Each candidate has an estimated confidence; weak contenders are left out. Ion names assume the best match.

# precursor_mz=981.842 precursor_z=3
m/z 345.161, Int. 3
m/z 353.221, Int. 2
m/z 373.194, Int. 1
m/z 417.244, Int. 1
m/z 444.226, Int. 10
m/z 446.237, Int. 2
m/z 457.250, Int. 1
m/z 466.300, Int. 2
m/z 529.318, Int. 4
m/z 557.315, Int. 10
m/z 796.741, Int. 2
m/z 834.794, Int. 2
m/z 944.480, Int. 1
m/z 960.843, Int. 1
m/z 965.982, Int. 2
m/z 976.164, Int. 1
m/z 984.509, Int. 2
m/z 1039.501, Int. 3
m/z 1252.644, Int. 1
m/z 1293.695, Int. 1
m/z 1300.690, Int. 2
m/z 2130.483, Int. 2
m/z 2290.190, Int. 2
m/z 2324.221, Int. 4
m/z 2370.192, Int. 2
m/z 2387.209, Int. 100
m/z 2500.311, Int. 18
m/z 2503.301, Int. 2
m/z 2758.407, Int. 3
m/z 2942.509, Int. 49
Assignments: 1293.695 y11; 965.982 y17++; 1039.501 y18++; 2290.190 y20; 2387.209 y21; 2500.311 y22; 345.161 b3; 444.226 b4; 557.315 b5; 2370.192 y21-NH3; 529.318 a5; 976.164 precursor-NH3+++; 373.194 int C[Carbamidomethyl]VL; 457.250 int PVLM[Oxidation]
Proposed peptide: IAC[Carbamidomethyl]VLPVLM[Oxidation]DGIQSHPQKPFYTVGEK, probability 0.90
PTMs: carbamidomethylation on C3 and oxidation on M9
Theoretical neutral mass: 2942.5034 Da
Share of listed intensity explained: 66%
Source protein: Complement component C7 (C7, P10643)
Protein positions: 629-654
Protein's organism: Homo sapiens
Measured neutral mass: 2942.504 Da
Residues the ladder does not order: I1-C3, V7-L8, D10-H15, P16-K26

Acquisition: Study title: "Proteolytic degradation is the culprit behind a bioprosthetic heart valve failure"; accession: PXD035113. Sample species: Homo sapiens. Cleavage enzyme: trypsin. Measured on maXis.